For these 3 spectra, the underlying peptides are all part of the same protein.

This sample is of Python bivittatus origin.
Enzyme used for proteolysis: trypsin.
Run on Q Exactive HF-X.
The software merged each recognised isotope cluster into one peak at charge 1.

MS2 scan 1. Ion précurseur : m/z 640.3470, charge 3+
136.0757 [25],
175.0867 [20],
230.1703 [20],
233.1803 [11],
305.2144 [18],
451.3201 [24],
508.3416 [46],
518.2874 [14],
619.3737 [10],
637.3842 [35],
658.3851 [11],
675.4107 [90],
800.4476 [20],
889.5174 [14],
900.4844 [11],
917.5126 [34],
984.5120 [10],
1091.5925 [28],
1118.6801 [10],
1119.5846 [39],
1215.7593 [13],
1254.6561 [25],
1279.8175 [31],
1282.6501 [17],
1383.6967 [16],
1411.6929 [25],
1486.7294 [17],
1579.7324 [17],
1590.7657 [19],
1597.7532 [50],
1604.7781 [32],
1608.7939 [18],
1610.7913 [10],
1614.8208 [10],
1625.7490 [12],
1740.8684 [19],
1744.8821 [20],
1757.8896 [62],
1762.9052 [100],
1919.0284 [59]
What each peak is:
451.3201 → y1
508.3416 → y2
637.3842 → y3
800.4476 → y4
675.4107 → b3
917.5126 → b5
1119.5846 → b6
1282.6501 → b7
1411.6929 → b8
619.3737 → y3-H2O
984.5120 → y5-H2O
658.3851 → b3-NH3
900.4844 → b5-NH3
889.5174 → a5
1091.5925 → a6
1254.6561 → a7
1383.6967 → a8
1919.0284 → p
136.0757 → Y immonium
305.2144 → whole tag
Candidate: (tmtpro)-RVDQNW(ox)YEGK(tmtpro) [probable]

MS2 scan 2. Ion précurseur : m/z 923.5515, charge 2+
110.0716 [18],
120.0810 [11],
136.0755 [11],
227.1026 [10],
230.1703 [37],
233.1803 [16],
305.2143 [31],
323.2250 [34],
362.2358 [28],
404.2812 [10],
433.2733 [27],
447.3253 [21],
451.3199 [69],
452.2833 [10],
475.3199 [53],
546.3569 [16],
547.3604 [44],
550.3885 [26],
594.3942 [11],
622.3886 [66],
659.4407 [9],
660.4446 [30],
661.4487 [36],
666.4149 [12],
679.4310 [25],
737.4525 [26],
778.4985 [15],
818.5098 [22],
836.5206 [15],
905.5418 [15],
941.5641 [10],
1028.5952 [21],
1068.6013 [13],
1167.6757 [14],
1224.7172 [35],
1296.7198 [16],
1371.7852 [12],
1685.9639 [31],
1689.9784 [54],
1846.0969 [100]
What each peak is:
451.3199 → y1
550.3885 → y2
679.4310 → y3
778.4985 → y4
941.5641 → y5
1028.5952 → y6
1224.7172 → y8
1371.7852 → y9
362.2358 → b1
475.3199 → b2
622.3886 → b3
818.5098 → b5
905.5418 → b6
1068.6013 → b7
1167.6757 → b8
1296.7198 → b9
447.3253 → a2
594.3942 → a3
1846.0969 → p
120.0810 → F immonium
136.0755 → Y immonium
305.2143 → whole tag
Candidate: (tmtpro)-GIFPVSYVEVK(tmtpro) [secure]

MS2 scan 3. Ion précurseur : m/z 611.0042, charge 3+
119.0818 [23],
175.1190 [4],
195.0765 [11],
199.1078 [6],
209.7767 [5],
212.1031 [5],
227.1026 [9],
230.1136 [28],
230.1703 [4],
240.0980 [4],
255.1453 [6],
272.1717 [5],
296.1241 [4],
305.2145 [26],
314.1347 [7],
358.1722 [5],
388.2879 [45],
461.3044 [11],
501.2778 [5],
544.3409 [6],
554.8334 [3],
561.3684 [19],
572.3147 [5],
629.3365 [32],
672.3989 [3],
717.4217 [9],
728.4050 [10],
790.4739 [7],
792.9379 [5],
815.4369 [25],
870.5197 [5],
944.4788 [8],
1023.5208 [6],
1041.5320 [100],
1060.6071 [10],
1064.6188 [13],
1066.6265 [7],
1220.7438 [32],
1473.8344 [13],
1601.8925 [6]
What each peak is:
175.1190 → y1
272.1717 → y2
501.2778 → y5
572.3147 → y6
629.3365 → y7
728.4050 → y8
815.4369 → y9
944.4788 → y10
1041.5320 → y11
1473.8344 → y12
1601.8925 → y13
230.1136 → b2
358.1722 → b3
790.4739 → b4
255.1453 → y2-NH3
1023.5208 → y11-H2O
792.9379 → y13-NH3²⁺
212.1031 → b2-H2O
199.1078 → int(PE-CO)
227.1026 → int(PE)
296.1241 → int(PES-H2O)
314.1347 → int(PES)
561.3684 → int(QK(tmtpro))
305.2145 → whole tag
Candidate: TQQK(tmtpro)PESVGASAAPR [secure]

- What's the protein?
  Sorbin and SH3 domain-containing protein 2 isoform X1 (SORBS2, A0A9F5MUI1).

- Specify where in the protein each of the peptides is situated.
  TQQKPESVGASAAPR (204-218), RVDQNWYEGK (804-813), GIFPVSYVEVK (821-831).

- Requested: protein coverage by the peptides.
  Out of 1261 residues, 36; that is 3%.